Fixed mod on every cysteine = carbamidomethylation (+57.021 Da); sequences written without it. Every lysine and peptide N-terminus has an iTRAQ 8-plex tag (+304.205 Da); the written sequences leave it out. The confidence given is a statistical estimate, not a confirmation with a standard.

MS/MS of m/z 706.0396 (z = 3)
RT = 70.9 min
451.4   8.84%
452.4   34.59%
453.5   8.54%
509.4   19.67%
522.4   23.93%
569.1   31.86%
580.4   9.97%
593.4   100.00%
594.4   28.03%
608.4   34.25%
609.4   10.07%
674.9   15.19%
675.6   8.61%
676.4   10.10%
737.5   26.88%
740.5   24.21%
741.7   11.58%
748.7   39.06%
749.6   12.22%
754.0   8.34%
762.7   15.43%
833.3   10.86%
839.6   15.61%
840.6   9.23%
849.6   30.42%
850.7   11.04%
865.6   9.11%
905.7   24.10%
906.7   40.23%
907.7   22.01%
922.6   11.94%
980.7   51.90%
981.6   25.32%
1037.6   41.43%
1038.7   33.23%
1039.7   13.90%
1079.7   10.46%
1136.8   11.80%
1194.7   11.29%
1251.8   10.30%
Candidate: FGVEQDVDMVFASVIR (prob. 0.99)
Modifications: only the fixed ones | Formula: C88[13C]7H150N23[15N]O28S | Precursor error: -0.4 ppm | Bonds covered: 8 of 15 | Source protein: Pyruvate kinase (Pkml1, M0RD14) | Residues: 224-239 | Order taken from the database: M9-R16
Assigned peaks:
mz,ion
452.4,b1
453.5,b1 13C
509.4,b2
569.1,y10++
580.4,a3
608.4,b3
609.4,b3 13C
737.5,b4
833.3,y15++
865.6,b5
922.6,y8
980.7,b6
981.6,b6 13C
1037.6,y9
1038.7,y9 13C
1079.7,b7
1136.8,y10
1194.7,b8
1251.8,y11

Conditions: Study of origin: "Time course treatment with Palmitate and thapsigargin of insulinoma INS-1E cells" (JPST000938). Sample organism: Rattus rattus. Recorded for this sample: material: INS-1E insulinoma cells; strain: INS-1E. Proteins were proteolysed with trypsin. The spectra come from LTQ Orbitrap Velos, and fragmentation was by CID. MS2 resolution: low (0.5 m/z tolerance).